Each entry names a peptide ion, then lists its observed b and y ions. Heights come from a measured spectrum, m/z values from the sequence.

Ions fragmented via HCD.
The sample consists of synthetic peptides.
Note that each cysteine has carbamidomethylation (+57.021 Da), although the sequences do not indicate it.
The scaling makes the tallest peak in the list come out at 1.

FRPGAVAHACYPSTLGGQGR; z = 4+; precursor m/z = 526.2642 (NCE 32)
175.12: 0.030 "y1"
201.12: 0.090 "b3^2"
209.11: 0.010 "y4^2"
232.14: 0.040 "y2"
237.62: 0.010 "y5^2"
294.17: 0.030 "y6^2"
304.18: 0.040 "b2"
360.20: 0.040 "y3"
417.22: 0.150 "y4"
418.73: 0.060 "b8^2"
436.73: 0.010 "y9^2"
454.25: 0.080 "b9^2"
472.23: 0.010 "b13^3"
474.24: 1.000 "y5"
534.26: 0.400 "b10^2"
587.33: 0.190 "y6"
615.80: 0.450 "b11^2"
628.36: 0.030 "b6"
664.32: 0.030 "b12^2"
688.37: 0.080 "y7"
707.84: 0.050 "b13^2"
758.36: 0.050 "b14^2"
775.41: 0.030 "y8"
836.45: 0.050 "b8"
907.49: 0.030 "b9"
1067.52: 0.030 "b10"
1230.58: 0.040 "b11"

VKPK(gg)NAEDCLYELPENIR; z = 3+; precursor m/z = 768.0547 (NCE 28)
175.12: 0.050 "y1"
228.17: 0.150 "b2"
288.20: 0.020 "y2"
314.67: 0.130 "y5^2"
371.22: 0.030 "y6^2"
402.25: 0.040 "y3"
441.25: 0.020 "b7^2"
517.27: 0.100 "y8^2"
531.29: 0.040 "y4"
578.77: 0.070 "b9^2"
628.34: 1.000 "y5"
635.32: 0.080 "b10^2"
716.85: 0.080 "b11^2"
741.43: 0.390 "y6"
781.37: 0.120 "b12^2"
837.91: 0.030 "b13^2"
870.47: 0.460 "y7"
881.48: 0.020 "b7"
996.51: 0.040 "b8"
1033.53: 0.380 "y8"
1038.00: 0.120 "y16^2"
1146.62: 0.060 "y9"
1156.54: 0.050 "b9"
1269.63: 0.100 "b10"
1306.65: 0.020 "y10"

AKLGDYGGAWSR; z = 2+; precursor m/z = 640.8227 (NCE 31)
175.12: 0.130 "y1"
200.14: 0.500 "b2"
262.15: 0.040 "y2"
313.22: 0.210 "b3"
370.24: 0.040 "b4"
448.23: 0.050 "y3"
485.27: 0.100 "b5"
541.26: 0.030 "y10^2"
576.29: 0.080 "y5"
605.30: 0.300 "y11^2"
633.31: 0.320 "y6"
648.34: 0.030 "b6"
705.36: 0.010 "b7"
796.37: 0.530 "y7"
833.42: 0.020 "b9"
911.40: 0.170 "y8"
968.42: 0.900 "y9"
1019.49: 0.010 "b10"
1081.51: 1.000 "y10"
1106.53: 0.020 "b11"

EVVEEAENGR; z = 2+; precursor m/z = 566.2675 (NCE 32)
175.12: 0.040 "y1"
229.12: 0.810 "b2"
232.14: 0.060 "y2"
273.64: 0.020 "y5^2"
328.19: 0.070 "b3"
346.18: 0.200 "y3"
452.21: 0.030 "y8^2"
457.23: 0.050 "b4"
475.23: 0.230 "y4"
546.26: 0.620 "y5"
675.31: 0.800 "y6"
786.35: 0.170 "b7"
804.35: 1.000 "y7"
903.42: 0.780 "y8"
1002.49: 0.010 "y9"

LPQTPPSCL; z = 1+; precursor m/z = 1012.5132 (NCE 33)
211.14: 0.020 "b2"
292.13: 0.040 "y2"
339.20: 0.020 "b3"
379.16: 0.010 "y3"
440.25: 0.040 "b4"
476.22: 0.140 "y4"
573.27: 1.000 "y5"
674.32: 0.060 "y6"
881.42: 0.010 "b8"
899.43: 0.030 "y8"

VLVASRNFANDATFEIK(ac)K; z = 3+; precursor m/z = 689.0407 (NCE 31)
147.11: 0.120 "y1"
213.16: 0.790 "b2"
312.23: 0.110 "b3"
317.22: 0.480 "y2"
353.71: 0.020 "y5^2"
430.30: 0.190 "y3"
444.26: 0.010 "b8^2"
559.34: 0.150 "y4"
594.31: 0.050 "b11^2"
706.41: 0.240 "y5"
740.44: 0.050 "b7"
807.46: 0.270 "y6"
841.93: 0.150 "y14^2"
877.45: 0.500 "y15^2"
878.50: 0.250 "y7"
887.51: 0.060 "b8"
926.98: 1.000 "y16^2"
958.55: 0.110 "b9"
983.52: 0.130 "y17^2"
993.53: 0.080 "y8"
1072.59: 0.020 "b10"
1107.57: 0.110 "y9"
1178.61: 0.030 "y10"
1187.62: 0.060 "b11"

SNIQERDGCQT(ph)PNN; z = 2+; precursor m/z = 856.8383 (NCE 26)
202.08: 0.280 "b2"
247.10: 0.080 "y2"
315.17: 0.110 "b3"
344.16: 1.000 "y3"
443.22: 0.080 "b4"
525.17: 0.110 "y4"
728.37: 0.150 "b6"
756.30: 0.110 "y12^2"
790.81: 0.390 "b13^2"
843.40: 0.190 "b7"
870.28: 0.060 "y7"
900.42: 0.110 "b8"
1060.45: 0.190 "b9"
1141.41: 0.080 "y9"
1188.51: 0.460 "b10"
1270.45: 0.190 "y10"